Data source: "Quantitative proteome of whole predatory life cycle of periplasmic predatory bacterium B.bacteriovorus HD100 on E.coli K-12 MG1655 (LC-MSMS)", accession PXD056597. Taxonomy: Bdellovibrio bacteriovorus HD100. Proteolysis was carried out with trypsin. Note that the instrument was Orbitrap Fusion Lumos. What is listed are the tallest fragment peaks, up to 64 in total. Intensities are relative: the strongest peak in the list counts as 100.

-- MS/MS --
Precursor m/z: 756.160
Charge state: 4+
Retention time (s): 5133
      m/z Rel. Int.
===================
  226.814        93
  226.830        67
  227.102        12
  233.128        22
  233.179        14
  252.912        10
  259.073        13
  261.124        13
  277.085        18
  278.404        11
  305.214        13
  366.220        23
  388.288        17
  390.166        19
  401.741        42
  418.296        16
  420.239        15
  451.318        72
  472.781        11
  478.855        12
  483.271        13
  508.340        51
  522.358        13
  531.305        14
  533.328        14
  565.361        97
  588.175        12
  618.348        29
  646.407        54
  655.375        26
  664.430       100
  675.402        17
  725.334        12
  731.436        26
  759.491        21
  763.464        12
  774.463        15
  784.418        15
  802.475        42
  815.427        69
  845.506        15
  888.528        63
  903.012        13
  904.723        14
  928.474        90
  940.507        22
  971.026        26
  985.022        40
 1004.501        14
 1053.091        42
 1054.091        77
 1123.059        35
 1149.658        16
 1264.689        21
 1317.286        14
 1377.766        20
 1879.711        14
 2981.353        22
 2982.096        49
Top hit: [TMTpro]-NQALAYLADLHDPEIM[Oxidation]EIVNK[TMTpro] [0.99]
Modifications: a TMTpro tag on the N-terminus, oxidation on M16 and a TMTpro tag on K21; Molecular formula: C122[13C]14H219N29[15N]4O41S; Monoisotopic mass: 3020.6138 Da; Explained intensity: 39%; Bonds covered: 13 of 20; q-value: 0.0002; Observed mass: 3020.611 Da; Order taken from the database: N1-A3, Y6-A8, H11-D12, P13-E14, M16-E17
Marked peaks:
451.318 → y1+
565.361 → y2+
664.430 → y3+
618.348 → b3+
731.436 → b4+
802.475 → b5+
1149.658 → b8+
1264.689 → b9+
1377.766 → b10+
815.427 → b12++
928.474 → b14++
985.022 → b15++
1123.059 → b17++
390.166 → internal-EIM[Oxidation]
305.214 → intact tag